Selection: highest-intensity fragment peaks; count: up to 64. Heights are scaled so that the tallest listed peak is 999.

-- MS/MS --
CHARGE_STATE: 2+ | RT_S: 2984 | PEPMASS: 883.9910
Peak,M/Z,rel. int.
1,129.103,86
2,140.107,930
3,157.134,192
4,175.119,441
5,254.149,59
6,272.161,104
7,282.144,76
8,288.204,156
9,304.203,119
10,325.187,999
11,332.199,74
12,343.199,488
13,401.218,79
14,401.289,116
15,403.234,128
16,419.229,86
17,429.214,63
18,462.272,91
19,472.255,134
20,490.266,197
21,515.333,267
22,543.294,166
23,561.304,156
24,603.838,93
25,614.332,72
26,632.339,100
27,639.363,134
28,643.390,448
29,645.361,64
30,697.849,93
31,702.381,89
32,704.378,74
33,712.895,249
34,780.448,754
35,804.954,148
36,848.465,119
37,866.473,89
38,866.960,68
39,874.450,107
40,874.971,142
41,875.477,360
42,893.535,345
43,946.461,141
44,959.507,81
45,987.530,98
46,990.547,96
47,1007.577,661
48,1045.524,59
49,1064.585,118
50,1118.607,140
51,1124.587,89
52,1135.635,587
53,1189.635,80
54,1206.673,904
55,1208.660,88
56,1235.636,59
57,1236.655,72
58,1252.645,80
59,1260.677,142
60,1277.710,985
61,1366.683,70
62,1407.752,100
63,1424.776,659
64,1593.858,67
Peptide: ASK(prop)FAAQNLHQNLIR [0.90]
Precursor error: +4.9 ppm | Backbone bonds with an ion: 14 of 14 | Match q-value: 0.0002 | Protein match: Integrin-linked kinase-associated serine/threonine phosphatase 2C (ILKAP, Q9H0C8) | Taxon: Homo sapiens | Precursor neutral mass: 1765.967 Da
Matched peaks:
ion	m/z
y1	175.12
y2	288.20
y3	401.29
y4	515.33
y5	643.39
y6	780.45
y7	893.54
y8	1007.58
y9	1135.64
y10	1206.67
y10 2+	603.84
y11	1277.71
y11 2+	639.36
y12	1424.78
y12 2+	712.90
y13 2+	804.95
y14 2+	848.47
b3	343.20
b4	490.27
b5	561.30
b6	632.34
b8	874.45
b9	987.53
b10	1124.59
b11	1252.65
b12	1366.68
y8-NH3	990.55
y9-NH3	1118.61
y10-NH3	1189.64
y11-NH3	1260.68
y12-NH3	1407.75
y12-NH3 2+	704.38
b3-H2O	325.19
b4-H2O	472.26
b5-H2O	543.29
b6-H2O	614.33
b8-NH3 2+	429.21
a4	462.27
parent-NH3 2+	875.48
int SK(prop)-H2O	254.15
int SK(prop)	272.16
int K(prop)F-CO	304.20
int K(prop)F	332.20
int SK(prop)F-H2O	401.22
int K(prop)FA	403.23
int SK(prop)F	419.23

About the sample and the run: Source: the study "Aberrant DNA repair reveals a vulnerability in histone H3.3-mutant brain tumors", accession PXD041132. The material is from Homo sapiens. Sample details: strain: U2OS; material: cells (histone gel bands from total extract). The protein sample was treated with trypsin for digestion. Acquired on Q Exactive HF with HCD.